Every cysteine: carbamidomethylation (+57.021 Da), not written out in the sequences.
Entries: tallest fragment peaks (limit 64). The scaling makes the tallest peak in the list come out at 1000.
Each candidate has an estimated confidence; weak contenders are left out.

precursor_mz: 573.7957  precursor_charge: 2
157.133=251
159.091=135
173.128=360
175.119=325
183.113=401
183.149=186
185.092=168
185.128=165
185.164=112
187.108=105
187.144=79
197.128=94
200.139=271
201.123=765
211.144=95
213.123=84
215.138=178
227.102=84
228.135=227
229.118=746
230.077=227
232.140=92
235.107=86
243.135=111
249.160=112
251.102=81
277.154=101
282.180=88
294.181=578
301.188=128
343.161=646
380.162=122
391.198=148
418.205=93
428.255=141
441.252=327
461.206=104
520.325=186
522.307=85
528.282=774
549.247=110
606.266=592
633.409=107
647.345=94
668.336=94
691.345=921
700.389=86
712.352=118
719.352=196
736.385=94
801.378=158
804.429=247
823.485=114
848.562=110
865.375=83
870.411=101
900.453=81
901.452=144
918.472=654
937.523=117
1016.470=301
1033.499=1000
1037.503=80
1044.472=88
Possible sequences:
#1 IDNLYSFFK (prob. 99%)
Modified residues: none
Formula: C56H79N11O15
Mass error: +1.0 ppm
Backbone bonds with an ion: 7 of 8
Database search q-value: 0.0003
From protein: Glycine--tRNA ligase beta subunit (glyS, O67898)
Location: 449-457
Species: Aquifex aeolicus
Residues the ladder does not order: F8-K9
Fragment assignments: 200.139 [internal-NL-28] | 201.123 [a2] | 228.135 [internal-NL] | 229.118 [b2] | 230.077 [internal-DN] | 235.107 [internal-SF] | 251.102 [internal-YS] | 277.154 [y2-17] | 294.181 [y2] | 343.161 [b3] | 391.198 [internal-NLY] | 441.252 [y3] | 528.282 [y4] | 691.345 [y5] | 804.429 [y6] | 900.453 [y7-18] | 901.452 [y7-17] | 918.472 [y7] | 1016.470 [y8-17] | 1033.499 [y8]
Further peaks fit a co-eluting peptide: TTLEEGGLSIIGMGEGR, 3+, precursor 573.96. Ions: 175.119 [y1] | 232.140 [y2] | 418.205 [y4] | 549.247 [y5] | 606.266 [y6] | 719.352 [y7]

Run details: The biological material was derived from Aquifex aeolicus. Sample conditions: strain: VF5; material: cells; medium: SME mineral medium with thiosulfate under H2/CO2; time: late exponential phase; extract: total protein extract (5% SDS), S-Trap digestion. The digesting enzyme was trypsin. Mass spectrometer: Q Exactive. Fragmentation method: HCD.